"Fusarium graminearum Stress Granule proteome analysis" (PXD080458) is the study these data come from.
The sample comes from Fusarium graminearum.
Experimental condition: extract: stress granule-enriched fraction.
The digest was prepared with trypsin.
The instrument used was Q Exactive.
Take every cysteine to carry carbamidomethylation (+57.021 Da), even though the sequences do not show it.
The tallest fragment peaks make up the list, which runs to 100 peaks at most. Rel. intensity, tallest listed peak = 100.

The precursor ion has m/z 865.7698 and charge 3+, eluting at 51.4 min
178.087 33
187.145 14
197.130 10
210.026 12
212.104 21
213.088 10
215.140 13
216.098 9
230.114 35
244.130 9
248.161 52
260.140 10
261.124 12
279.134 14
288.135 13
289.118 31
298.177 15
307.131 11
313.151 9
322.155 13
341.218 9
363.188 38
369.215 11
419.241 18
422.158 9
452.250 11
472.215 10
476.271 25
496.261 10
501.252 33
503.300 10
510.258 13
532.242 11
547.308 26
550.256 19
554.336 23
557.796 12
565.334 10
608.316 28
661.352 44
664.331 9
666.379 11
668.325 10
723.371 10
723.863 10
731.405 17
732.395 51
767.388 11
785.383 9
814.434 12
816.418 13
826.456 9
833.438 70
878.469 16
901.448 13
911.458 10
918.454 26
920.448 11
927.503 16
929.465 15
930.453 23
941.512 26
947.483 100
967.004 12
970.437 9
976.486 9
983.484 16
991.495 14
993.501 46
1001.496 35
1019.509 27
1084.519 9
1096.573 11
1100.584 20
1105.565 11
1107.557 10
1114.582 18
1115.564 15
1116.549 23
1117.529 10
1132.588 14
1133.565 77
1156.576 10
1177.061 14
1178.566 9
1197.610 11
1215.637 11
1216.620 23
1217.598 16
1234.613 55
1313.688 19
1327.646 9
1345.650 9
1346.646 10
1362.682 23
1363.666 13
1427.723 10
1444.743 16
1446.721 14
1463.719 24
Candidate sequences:
1. [Acetyl]-YTDKPTGLTLTQTWNTANALDTK: 0.50
2. anything else: 0.50
Precursor neutral mass: 2594.288 Da
Peak annotations:
mz,ion
248.161,y2 +TK
363.188,y3 +D
476.271,y4 +L
547.308,y5 +A
661.352,y6 +N
732.395,y7 +A
833.438,y8 +T
947.483,y9 +N
1133.565,y10 +W
1234.613,y11 +T
1362.682,y12 +Q
1463.719,y13 +T
307.131,b2 +[Acetyl]-YT
422.158,b3 +D
550.256,b4 +K
918.454,b8
1019.509,b9 +T
510.258,b9(2+)
1132.588,b10 +L
816.418,y8-NH3
929.465,y9-H2O
930.453,y9-NH3
1116.549,y10-NH3
1217.598,y11-NH3
1345.650,y12-NH3
289.118,b2-H2O
532.242,b4-H2O
1001.496,b9-H2O
501.252,b9-H2O(2+)
1114.582,b10-H2O
1115.564,b10-NH3
557.796,b10-H2O(2+)
1215.637,b11-H2O
1216.620,b11-NH3
608.316,b11-H2O(2+)
1444.743,b13-H2O
723.371,b13-NH3(2+)
178.087,a1
279.134,a2
187.145,int LT-CO
197.130,int LT-H2O
212.104,int TQ-H2O
215.140,int LT
216.098,int NT
230.114,int TQ
244.130,int DK
260.140,int TW-CO
288.135,int TW
369.215,int PTGL
1346.646,y12-NH3 isotope